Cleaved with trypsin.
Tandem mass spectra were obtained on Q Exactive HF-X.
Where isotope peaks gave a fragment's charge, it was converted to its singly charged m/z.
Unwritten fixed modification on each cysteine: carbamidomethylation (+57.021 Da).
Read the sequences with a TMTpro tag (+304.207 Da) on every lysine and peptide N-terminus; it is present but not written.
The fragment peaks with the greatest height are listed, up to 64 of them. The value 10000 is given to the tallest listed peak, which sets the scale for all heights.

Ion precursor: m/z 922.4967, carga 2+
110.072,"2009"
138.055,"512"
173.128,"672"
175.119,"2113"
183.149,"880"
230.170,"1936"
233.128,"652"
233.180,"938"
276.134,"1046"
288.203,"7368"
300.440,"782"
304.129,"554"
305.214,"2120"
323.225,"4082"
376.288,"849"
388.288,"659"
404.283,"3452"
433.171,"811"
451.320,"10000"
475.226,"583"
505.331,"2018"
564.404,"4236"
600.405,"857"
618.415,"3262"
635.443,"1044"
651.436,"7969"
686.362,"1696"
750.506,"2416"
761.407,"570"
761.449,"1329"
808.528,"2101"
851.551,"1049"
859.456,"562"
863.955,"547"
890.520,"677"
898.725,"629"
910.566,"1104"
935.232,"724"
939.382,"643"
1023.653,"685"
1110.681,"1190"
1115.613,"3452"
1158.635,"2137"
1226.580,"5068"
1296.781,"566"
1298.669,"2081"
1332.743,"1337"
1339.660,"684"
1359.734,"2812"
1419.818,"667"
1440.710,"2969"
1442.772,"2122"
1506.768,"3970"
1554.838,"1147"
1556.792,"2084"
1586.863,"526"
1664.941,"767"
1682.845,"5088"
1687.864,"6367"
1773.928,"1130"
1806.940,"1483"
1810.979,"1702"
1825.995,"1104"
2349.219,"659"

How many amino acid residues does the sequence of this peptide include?
Number of residues: 13.

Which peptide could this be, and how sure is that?
VTLPGQEEPWDIR (0.99)

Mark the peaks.
y1 (175.119), y2 (288.203), whole tag (305.214), a1 (376.288), b1 (404.283), b2 (505.331), b3-H2O (600.405), b3 (618.415), y5 (686.362), b8 (1158.635), y10 (1226.580), y11 (1339.660), y12 (1440.710), b11 (1556.792)

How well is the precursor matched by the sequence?
The m/z should be 922.4973 in theory, so the error is -0.7 ppm.